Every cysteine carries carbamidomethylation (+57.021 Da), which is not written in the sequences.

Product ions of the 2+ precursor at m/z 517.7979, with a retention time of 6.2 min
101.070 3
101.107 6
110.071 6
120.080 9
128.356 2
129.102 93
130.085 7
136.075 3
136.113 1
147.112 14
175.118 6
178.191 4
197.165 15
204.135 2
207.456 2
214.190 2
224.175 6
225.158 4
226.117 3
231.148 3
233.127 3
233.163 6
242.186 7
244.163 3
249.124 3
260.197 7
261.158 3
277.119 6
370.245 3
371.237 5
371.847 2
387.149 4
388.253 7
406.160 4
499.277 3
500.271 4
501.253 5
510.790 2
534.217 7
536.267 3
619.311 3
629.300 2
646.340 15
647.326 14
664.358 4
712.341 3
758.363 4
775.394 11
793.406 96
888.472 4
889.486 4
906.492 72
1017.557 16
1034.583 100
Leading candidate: KLFEEQLK - 0.99
Modifications: none
Chemical formula: C48H79N11O14
Intensity explained: 81%
Bonds covered: 6 of 7
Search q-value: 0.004
Measured neutral mass: 1033.581 Da
Order not fixed by the main ion series: none
Fragment annotation:
147.11	y1
260.20	y2
388.25	y3
646.34	y5
793.41	y6
906.49	y7
242.19	b2
775.39	b6
888.47	b7
129.10	y1-H2O
130.09	y1-NH3
370.25	y3-H2O
500.27	y4-NH3
224.18	b2-H2O
225.16	b2-NH3
758.36	b6-NH3
101.11	a1
214.19	a2
1034.58	precursor
233.16	int LF-CO
249.12	int FE-CO
261.16	int LF
277.12	int FE
387.15	int EEQ
406.16	int FEE
534.22	int FEEQ
101.07	immonium Q
120.08	immonium F

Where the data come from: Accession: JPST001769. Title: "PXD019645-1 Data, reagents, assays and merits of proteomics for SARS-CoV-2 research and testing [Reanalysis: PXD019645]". Cell line proteomes, likely fractionated for deep coverage and in part stable isotope labelled; LC-MS/MS on Orbitrap Fusion Lumos; reprocessed with MaxQuant. Digestion enzyme: trypsin. Acquired on Orbitrap Fusion Lumos.